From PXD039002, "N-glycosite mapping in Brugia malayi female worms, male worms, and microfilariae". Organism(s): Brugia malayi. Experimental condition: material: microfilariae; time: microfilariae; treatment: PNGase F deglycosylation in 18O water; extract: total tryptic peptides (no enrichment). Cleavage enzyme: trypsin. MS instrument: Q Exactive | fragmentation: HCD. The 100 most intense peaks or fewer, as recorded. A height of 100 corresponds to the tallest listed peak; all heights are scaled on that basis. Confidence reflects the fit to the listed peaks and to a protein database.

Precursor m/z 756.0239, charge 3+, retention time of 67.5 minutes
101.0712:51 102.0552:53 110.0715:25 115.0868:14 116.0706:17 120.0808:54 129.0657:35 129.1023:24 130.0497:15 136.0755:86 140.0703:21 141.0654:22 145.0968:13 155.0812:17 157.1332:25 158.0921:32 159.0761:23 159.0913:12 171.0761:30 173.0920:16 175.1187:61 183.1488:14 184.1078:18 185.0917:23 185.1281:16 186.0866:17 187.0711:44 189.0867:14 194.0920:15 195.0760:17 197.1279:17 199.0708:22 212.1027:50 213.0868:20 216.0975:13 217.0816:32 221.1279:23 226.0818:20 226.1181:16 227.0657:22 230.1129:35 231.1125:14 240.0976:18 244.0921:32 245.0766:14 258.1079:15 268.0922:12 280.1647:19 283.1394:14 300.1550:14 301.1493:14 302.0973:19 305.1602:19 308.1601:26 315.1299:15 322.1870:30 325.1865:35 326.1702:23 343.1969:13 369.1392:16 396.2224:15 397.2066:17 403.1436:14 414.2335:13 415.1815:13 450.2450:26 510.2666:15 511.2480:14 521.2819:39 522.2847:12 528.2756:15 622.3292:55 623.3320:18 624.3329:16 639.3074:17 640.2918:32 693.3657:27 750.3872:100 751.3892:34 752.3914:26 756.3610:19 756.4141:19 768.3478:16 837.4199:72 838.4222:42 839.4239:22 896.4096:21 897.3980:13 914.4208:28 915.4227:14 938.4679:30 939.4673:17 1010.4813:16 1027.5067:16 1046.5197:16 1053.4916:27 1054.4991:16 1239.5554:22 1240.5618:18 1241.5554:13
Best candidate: QTLANEEQIGEDTSGATAQFR
Assignment confidence: very strong
Runners-up: n/a
Modifications: none
Elemental formula: C93H148N28O38
Calculated mass: 2265.0509 Da
Error: -0.5 ppm
Explained intensity: 78%
Bonds covered: 16 of 20
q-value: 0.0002
Source protein: Bm4648 (Bm4648, A0A0K0JFK6)
Stretches of unproven order: Q1-T2, E6-Q8, G10-E11
Fragment ions: 175.12 y1, 322.19 y2, 450.25 y3, 521.28 y4, 622.33 y5, 693.37 y6, 750.39 y7, 837.42 y8, 938.47 y9, 1053.49 y10, 1239.56 y12, 230.11 b2, 343.20 b3, 414.23 b4, 528.28 b5, 914.42 b8, 1027.51 b9, 158.09 y1-17, 305.16 y2-17, 212.10 b2-18, 213.09 b2-17, 325.19 b3-18, 326.17 b3-17, 396.22 b4-18, 397.21 b4-17, 510.27 b5-18, 511.25 b5-17, 639.31 b6-18, 640.29 b6-17, 768.35 b7-18, 896.41 b8-18, 897.40 b8-17, 1010.48 b9-17, 101.07 a1, 129.07 int GA, 145.10 int AT-28, 155.08 int AT-18, 157.13 int LA-28, 159.08 int GE-28, 171.08 int TS-18, 173.09 int AT, 185.13 int LA, 186.09 int AN, 187.07 int GE, 189.09 int TS, 199.07 int DT-18, 216.10 int SGA, 217.08 int DT, 226.08 int NE-18, 227.07 int ED-18, 240.10 int EQ-18, 244.09 int NE, 245.08 int ED, 258.11 int EQ, 283.14 int TAQ-18, 300.16 int IGE, 301.15 int TAQ, 302.10 int GED, 315.13 int ANE, 403.14 int GEDT, 415.18 int IGED, 102.06 imm. E, 120.08 imm. F, 522.28 y4 13C, 623.33 y5 13C, 751.39 y7 13C, 752.39 y7 13C2, 838.42 y8 13C, 839.42 y8 13C2, 915.42 b8 13C, 939.47 y9 13C, 1054.50 y10 13C, 1240.56 y12 13C, 1241.56 y12 13C2